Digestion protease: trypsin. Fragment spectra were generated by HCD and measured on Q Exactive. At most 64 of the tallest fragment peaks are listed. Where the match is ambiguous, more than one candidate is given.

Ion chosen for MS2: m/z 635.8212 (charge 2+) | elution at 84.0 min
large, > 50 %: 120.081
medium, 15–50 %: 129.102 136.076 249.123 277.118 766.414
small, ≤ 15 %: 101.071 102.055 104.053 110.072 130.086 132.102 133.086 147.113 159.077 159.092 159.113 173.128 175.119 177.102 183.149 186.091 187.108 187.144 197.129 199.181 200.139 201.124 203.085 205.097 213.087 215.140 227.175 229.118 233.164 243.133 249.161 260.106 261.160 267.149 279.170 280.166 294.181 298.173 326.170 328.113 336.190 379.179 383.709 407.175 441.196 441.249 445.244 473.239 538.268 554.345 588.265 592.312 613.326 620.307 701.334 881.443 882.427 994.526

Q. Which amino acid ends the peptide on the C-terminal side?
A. Lysine, symbol K.

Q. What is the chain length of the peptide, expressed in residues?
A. It has 10 residues.

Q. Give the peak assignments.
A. 102.055 imm. E; 120.081 imm. F; 129.102 y1-H2O; 130.086 y1-NH3; 147.113 y1; 201.124 LD-CO internal; 213.087 DP internal; 215.140 EL-CO internal; 229.118 LD internal; 233.164 LF-CO internal; 243.133 EL internal; 249.123 a2; 261.160 LF internal; 277.118 b2; 294.181 y2; 326.170 LDP internal; 328.113 DPD internal; 383.709 y6++; 441.196 LDPD internal; 441.249 y3; 473.239 PDLF internal; 620.307 PDLFF internal; 766.414 y6; 881.443 y7; 994.526 y8

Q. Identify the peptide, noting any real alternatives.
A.
#1 FELDPDLFFK (confidence 99%)

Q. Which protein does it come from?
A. Condensin complex subunit 2 (barr, P91663), residues 507 to 516.